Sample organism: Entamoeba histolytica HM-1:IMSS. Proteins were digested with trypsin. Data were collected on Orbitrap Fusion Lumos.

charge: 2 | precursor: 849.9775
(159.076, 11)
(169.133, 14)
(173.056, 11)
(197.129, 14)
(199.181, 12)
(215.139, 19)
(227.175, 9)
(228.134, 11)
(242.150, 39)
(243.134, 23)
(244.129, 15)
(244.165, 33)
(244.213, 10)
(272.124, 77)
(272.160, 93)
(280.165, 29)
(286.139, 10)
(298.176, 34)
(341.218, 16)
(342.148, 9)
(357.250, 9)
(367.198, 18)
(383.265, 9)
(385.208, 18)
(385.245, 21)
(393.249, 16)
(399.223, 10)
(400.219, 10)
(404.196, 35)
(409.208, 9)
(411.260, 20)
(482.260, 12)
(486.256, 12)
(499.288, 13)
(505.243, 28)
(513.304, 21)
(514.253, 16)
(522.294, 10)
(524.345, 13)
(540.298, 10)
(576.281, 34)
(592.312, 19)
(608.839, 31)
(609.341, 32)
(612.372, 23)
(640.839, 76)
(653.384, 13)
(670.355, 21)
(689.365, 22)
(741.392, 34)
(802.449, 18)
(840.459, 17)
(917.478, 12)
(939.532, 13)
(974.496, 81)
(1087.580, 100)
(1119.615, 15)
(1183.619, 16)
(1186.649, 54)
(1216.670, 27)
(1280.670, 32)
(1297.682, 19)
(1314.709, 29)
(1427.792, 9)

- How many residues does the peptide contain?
  16 amino acid residues.

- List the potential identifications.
  #1 TGIIQVIGDIIATC(cam)PK | near certain

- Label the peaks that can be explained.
  1087.58 y10, 272.16 b3, 974.50 y9, 1186.65 y11, 242.15 int. IQ, 404.20 y3, 576.28 y5, 244.17 y2, 1314.71 y12, 505.24 y4, 612.37 b6, 689.37 y6, 385.25 b4, 513.30 b5, 1297.68 y12-NH3, 802.45 y7, 341.22 int. IQV, 199.18 int. II-CO, 917.48 y8, 228.13 int. QV, 159.08 b2, 286.14 int. IGD, 399.22 int. IGDI, 1427.79 y13, 227.18 int. II, 357.25 a4
Probable co-eluting peptide: DGVLEPVTIIETPPM(ox)VVAGFVGYK/3 at m/z 849.79, with 173.06 b2, 272.12 b3, 367.20 y3, 385.21 b4, 514.25 b5, 670.36 y6, 741.39 y7, 840.46 y8, 939.53 y9, 1183.62 y11, 1280.67 y12